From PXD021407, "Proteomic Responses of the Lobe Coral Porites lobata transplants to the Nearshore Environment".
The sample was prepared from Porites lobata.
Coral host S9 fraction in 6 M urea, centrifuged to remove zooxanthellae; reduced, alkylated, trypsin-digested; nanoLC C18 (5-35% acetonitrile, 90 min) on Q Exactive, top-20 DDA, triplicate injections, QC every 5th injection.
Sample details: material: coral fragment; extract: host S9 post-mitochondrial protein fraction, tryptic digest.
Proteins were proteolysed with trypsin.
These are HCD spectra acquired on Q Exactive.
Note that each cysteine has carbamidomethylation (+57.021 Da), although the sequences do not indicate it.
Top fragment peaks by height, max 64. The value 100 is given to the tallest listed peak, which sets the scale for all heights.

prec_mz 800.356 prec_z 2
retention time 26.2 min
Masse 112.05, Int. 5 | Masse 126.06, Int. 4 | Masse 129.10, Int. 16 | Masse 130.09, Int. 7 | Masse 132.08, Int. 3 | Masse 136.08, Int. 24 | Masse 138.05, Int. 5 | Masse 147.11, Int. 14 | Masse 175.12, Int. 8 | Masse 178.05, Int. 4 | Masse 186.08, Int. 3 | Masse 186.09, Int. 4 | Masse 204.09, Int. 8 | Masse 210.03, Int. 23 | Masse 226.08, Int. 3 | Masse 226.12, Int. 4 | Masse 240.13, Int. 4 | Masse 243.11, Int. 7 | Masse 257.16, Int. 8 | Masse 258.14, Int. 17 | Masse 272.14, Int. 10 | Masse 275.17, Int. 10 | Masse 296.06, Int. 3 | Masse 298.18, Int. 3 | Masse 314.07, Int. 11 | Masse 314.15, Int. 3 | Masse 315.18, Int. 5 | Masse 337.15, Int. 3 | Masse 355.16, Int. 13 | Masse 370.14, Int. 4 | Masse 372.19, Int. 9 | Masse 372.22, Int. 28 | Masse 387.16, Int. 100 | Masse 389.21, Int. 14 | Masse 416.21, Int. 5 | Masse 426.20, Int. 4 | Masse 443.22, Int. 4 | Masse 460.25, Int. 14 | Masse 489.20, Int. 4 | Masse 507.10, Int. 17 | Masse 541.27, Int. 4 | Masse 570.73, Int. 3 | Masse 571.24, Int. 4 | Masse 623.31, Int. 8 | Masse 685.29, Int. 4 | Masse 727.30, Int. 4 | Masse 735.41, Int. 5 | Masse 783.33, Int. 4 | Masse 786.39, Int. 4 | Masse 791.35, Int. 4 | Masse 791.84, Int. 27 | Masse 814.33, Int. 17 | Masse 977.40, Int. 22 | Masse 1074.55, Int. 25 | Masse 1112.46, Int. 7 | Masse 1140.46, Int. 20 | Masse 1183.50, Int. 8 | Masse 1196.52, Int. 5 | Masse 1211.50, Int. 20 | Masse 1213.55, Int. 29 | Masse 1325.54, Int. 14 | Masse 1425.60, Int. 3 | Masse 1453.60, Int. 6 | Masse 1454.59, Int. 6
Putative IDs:
1. RDDPSNEYYANQK, 99%
Modified residues: none; Share of listed intensity explained: 70%; Source protein: Histidine kinase/HSP90-like ATPase domain-containing protein (PLOB_00026159, A0ABN8NRC1); Protein positions: 748-760; Protein's organism: Porites lobata; Measured neutral mass: 1598.697 Da; Stretches of unproven order: R1-D2, P4-S5
Assignments:
129.10: y1-H2O
130.09: y1-NH3
136.08: imm(Y)
147.11: y1
186.09: int. AN
243.11: int. NQ
257.16: y2-H2O
258.14: y2-NH3
272.14: b2
275.17: y2
314.15: int. ANQ
370.14: b3-NH3
372.19: y3-NH3
387.16: b3
389.21: y3
443.22: y4-NH3
460.25: y4
489.20: b8^2+
570.73: b9^2+
571.24: b5
623.31: y5
685.29: b6
727.30: b12^2+
791.35: precursor-H2O^2+
791.84: precursor-NH3^2+
814.33: b7
977.40: b8
1112.46: a9
1140.46: b9
1183.50: a10
1196.52: y10-NH3
1211.50: b10
1213.55: y10
1325.54: b11
1425.60: y12-H2O
1453.60: b12
1454.59: b12 isotope